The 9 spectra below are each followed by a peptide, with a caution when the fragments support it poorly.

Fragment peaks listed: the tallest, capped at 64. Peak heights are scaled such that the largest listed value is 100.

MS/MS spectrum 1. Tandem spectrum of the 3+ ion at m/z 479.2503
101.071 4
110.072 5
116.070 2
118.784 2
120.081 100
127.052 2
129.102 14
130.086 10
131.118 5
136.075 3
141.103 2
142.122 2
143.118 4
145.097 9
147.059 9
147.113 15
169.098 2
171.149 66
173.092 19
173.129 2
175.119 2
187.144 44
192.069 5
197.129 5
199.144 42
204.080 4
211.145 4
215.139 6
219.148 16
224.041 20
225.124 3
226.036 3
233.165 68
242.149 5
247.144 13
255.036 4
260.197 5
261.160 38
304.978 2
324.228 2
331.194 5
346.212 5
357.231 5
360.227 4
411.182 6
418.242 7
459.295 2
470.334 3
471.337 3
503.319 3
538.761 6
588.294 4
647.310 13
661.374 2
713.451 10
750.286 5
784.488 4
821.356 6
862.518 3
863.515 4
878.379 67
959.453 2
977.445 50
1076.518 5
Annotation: 147.113 (y1) | 418.242 (y3) | 647.310 (y6) | 821.356 (y7) | 411.182 (y7 2+) | 878.379 (y8) | 977.445 (y9) | 1076.518 (y10) | 538.761 (y10 2+) | 588.294 (y11 2+) | 261.160 (b2) | 360.227 (b3) | 459.295 (b4) | 129.102 (y1-H2O) | 130.086 (y1-NH3) | 233.165 (a2) | 171.149 (int VV-CO) | 199.144 (int VV) | 219.148 (int FV-CO) | 247.144 (int FV) | 346.212 (int FVV) | 120.081 (imm(F))
Proposed sequence: LFVVVGC[+71.0371]GGDRDK (probable, 90%)
Organism: Bacillus subtilis

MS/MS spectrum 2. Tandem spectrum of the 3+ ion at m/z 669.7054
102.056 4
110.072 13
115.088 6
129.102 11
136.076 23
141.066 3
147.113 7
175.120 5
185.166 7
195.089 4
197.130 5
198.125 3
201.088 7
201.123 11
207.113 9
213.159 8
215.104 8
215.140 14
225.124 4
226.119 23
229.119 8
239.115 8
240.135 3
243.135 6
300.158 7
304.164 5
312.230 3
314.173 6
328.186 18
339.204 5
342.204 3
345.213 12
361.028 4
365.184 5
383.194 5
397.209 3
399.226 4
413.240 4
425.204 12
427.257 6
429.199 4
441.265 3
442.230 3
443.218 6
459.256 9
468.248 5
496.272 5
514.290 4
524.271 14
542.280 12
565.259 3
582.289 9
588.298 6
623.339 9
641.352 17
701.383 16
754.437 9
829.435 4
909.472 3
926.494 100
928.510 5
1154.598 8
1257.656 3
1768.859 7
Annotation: 147.113 (y1) | 397.209 (y3) | 754.437 (y13 2+) | 243.135 (b2) | 314.173 (b3) | 413.240 (b4) | 829.435 (b8) | 129.102 (y1-H2O) | 468.248 (y8-NH3 2+) | 225.124 (b2-H2O) | 215.140 (a2) | 102.056 (imm(E)) | 136.076 (imm(Y))
Proposed sequence: IEAVSLSELLQSVIQSYK (probable, 90%)
Intensity explained: 17%
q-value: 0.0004
Organism: Bacillus subtilis
Residues whose order the peaks leave open: I1-E2, L6-E8, L9-Q15, S16-Y17

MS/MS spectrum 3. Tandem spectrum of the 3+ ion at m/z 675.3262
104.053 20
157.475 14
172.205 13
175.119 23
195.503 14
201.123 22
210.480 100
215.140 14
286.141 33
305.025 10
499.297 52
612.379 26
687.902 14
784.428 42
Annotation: 175.119 (y1) | 499.297 (y4) | 612.379 (y5) | 784.428 (y7) | 201.123 (b2) | 286.141 (int DLG) | 104.053 (imm(M))
Proposed sequence: LSDM(+15.99)GYTVEDLGDIPINR (probable, 90%)
Intensity explained: 55%
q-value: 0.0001
Organism: Bacillus subtilis
Residues whose order the peaks leave open: L1-S2, D3-L11, G12-D13, P15-N17

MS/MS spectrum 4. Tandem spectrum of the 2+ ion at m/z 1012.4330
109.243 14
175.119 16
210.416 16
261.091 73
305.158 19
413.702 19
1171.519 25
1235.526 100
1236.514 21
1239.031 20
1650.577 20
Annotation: 175.119 (y1) | 1235.526 (y10) | 261.091 (b2) | 1171.519 (y10-CH4SO)
Proposed sequence: MEIGSAEAPEESDNM(+15.99)EIR (possible, 60%) or anything else (possible, 40%)

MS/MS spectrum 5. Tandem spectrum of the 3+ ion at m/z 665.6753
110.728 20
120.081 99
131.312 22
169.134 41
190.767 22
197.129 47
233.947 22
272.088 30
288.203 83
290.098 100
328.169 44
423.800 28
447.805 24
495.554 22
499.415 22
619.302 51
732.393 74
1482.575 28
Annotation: 288.203 (y2) | 619.302 (y5) | 732.393 (y6) | 290.098 (b3) | 272.088 (b3-H2O) | 169.134 (int VP-CO) | 197.129 (int VP) | 328.169 (int PVM) | 120.081 (imm(F))
Proposed sequence: SSDVPVMIFSSLITDDLR (possible, 60%) or anything else (possible, 40%)

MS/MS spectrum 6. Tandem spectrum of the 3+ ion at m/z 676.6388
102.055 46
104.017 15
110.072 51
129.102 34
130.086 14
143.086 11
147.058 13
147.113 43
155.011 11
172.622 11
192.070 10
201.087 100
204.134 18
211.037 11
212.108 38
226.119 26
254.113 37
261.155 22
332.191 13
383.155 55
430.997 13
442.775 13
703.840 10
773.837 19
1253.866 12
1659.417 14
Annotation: 147.113 (y1) | 204.134 (y2) | 261.155 (y3) | 332.191 (y4) | 773.837 (y17 2+) | 254.113 (b3) | 383.155 (b4) | 129.102 (y1-H2O) | 130.086 (y1-NH3) | 226.119 (a3) | 102.055 (imm(E))
Proposed sequence: [-17.0265]-QAAEVC[+71.0371]GGGGGGRPDMAQAGGK (probable, 90%)
Organism: Bacillus subtilis

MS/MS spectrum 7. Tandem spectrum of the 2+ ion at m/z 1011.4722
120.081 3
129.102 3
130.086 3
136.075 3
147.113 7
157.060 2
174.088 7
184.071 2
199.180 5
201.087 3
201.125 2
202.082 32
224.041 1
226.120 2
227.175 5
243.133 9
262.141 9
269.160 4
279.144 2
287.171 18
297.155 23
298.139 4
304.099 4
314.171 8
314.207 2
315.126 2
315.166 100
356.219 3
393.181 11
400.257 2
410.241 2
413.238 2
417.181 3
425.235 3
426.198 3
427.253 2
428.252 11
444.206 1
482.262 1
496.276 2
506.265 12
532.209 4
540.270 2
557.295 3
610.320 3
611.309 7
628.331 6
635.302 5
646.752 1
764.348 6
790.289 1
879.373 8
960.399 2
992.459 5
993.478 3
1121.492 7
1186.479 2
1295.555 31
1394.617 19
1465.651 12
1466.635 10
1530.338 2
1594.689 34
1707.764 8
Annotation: 147.113 (y1) | 262.141 (y2) | 393.181 (y3) | 506.265 (y4) | 635.302 (y5) | 764.348 (y6) | 879.373 (y7) | 992.459 (y8) | 1121.492 (y9) | 1295.555 (y10) | 1394.617 (y11) | 1465.651 (y12) | 1594.689 (y13) | 1707.764 (y14) | 202.082 (b2) | 315.166 (b3) | 428.252 (b4) | 557.295 (b5) | 628.331 (b6) | 129.102 (y1-H2O) | 130.086 (y1-NH3) | 184.071 (b2-H2O) | 297.155 (b3-H2O) | 298.139 (b3-NH3) | 410.241 (b4-H2O) | 540.270 (b5-NH3) | 610.320 (b6-H2O) | 611.309 (b6-NH3) | 174.088 (a2) | 287.171 (a3) | 400.257 (a4) | 199.180 (int LI-CO) | 201.087 (int EA) | 201.125 (int SL) | 227.175 (int LI) | 243.133 (int IE) | 314.171 (int IEA) | 314.207 (int SLI) | 356.219 (int LIE) | 413.238 (int IEAV) | 417.181 (int C[+71.0371]EL) | 427.253 (int LIEA) | 532.209 (int C[+71.0371]ELD)
Proposed sequence: NSLIEAVC[+71.0371]ELDEELMDK (probable, 90%)
Organism: Bacillus subtilis

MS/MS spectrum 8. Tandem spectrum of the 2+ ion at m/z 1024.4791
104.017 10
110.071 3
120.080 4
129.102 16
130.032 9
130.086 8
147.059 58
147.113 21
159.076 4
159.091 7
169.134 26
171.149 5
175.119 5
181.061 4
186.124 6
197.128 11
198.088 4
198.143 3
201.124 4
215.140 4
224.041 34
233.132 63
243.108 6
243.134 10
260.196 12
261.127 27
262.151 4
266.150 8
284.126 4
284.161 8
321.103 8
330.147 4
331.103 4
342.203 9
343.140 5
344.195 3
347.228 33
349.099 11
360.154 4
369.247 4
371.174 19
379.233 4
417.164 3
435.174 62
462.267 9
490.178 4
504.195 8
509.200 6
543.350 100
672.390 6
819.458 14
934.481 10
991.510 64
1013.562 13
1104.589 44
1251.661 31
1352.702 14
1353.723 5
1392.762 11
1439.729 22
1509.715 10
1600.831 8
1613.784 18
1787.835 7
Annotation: 147.113 (y1) | 260.196 (y2) | 347.228 (y3) | 543.350 (y5) | 672.390 (y6) | 819.458 (y7) | 934.481 (y8) | 991.510 (y9) | 1104.589 (y10) | 1251.661 (y11) | 1352.702 (y12) | 1439.729 (y13) | 1613.784 (y14) | 1787.835 (y15) | 261.127 (b2) | 435.174 (b3) | 129.102 (y1-H2O) | 130.086 (y1-NH3) | 197.128 (b2-CH4SO) | 371.174 (b3-CH4SO) | 417.164 (b3-H2O) | 233.132 (a2) | 201.124 (int SI) | 266.150 (int PVS-H2O) | 284.161 (int PVS) | 321.103 (int C[+71.0371]C[+71.0371]-CO) | 349.099 (int C[+71.0371]C[+71.0371]) | 120.080 (imm(F))
Proposed sequence: M[+15.9949]LC[+71.0371]C[+71.0371]STFLGDFEPVSIK (probable, 90%)
Organism: Bacillus subtilis

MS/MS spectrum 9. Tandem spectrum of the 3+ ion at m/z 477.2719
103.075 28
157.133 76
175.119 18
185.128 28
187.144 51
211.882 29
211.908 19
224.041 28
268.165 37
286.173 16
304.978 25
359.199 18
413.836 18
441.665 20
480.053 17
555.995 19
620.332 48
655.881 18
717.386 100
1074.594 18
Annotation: 175.119 (y1) | 620.332 (y6) | 717.386 (y7) | 359.199 (y7 2+) | 185.128 (b2) | 286.173 (b3) | 268.165 (b3-H2O) | 157.133 (a2)
Proposed sequence: ALTITNVPGSTLSR (probable, 90%)
Intensity explained: 54%
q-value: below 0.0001
Organism: Bacillus subtilis
Residues whose order the peaks leave open: A1-L2, I4-V7, G9-S13

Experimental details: Sampled organism(s): Bacillus subtilis subsp. subtilis str. 168. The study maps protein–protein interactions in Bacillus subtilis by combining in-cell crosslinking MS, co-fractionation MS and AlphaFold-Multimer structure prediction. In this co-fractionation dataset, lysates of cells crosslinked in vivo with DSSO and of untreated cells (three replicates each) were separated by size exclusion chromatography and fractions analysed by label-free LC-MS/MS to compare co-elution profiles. Proteolytic enzyme: trypsin. Instrument: Q Exactive.